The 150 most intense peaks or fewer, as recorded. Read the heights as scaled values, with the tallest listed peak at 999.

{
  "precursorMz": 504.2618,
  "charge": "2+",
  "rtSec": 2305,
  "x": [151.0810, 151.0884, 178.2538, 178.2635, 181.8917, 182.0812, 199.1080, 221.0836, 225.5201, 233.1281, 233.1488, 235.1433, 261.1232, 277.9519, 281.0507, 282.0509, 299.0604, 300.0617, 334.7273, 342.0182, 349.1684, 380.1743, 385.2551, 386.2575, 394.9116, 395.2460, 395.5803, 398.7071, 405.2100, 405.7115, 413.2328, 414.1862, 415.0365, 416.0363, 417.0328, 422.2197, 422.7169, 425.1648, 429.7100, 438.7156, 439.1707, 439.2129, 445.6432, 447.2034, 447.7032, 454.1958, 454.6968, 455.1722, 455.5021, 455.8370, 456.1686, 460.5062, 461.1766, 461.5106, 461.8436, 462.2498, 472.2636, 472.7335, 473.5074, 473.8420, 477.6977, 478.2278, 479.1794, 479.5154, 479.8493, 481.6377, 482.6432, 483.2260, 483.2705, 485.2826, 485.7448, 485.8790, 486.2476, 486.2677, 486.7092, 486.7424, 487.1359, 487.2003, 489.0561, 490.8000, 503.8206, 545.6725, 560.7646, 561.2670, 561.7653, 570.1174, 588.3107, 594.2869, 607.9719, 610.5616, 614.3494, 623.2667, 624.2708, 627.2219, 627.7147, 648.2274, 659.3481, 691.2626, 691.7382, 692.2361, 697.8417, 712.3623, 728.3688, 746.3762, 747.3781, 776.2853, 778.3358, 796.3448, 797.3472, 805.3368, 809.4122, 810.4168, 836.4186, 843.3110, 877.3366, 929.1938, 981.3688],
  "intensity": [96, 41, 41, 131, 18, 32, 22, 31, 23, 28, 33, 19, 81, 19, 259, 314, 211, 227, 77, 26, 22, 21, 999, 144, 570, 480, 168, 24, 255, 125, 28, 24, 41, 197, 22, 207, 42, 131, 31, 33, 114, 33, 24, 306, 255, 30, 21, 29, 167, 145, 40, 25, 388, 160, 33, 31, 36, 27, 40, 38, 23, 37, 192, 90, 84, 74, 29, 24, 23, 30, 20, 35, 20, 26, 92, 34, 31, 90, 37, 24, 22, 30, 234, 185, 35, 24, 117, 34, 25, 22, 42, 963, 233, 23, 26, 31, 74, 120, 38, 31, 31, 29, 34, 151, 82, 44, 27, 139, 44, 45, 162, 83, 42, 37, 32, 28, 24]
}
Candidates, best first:
1. TPPPDDPRL: 80%
Fragment assignments:
y3+: 385.2551
b6+: 623.2667
y7++: 405.2100
b6+ iso1: 624.2708
y7+: 809.4122
y3+ iso1: 386.2575
internal PPDD: 425.1648
y7++ iso1: 405.7115
y7+ iso1: 810.4168
b8++: 438.7156
b8++ iso1: 439.2129
b8-H2O++: 429.7100
y6+: 712.3623
b2+: 199.1080

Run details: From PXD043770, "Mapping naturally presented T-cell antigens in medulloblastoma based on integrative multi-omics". Sample origin: Homo sapiens. Recorded for this sample: material: brain tumor tissue; clinical group: medulloblastoma; extract: HLA class I immunoprecipitation (W6/32). No enzymatic digestion preceded the measurement of these peptides. Instrument: Orbitrap Fusion Lumos, CID.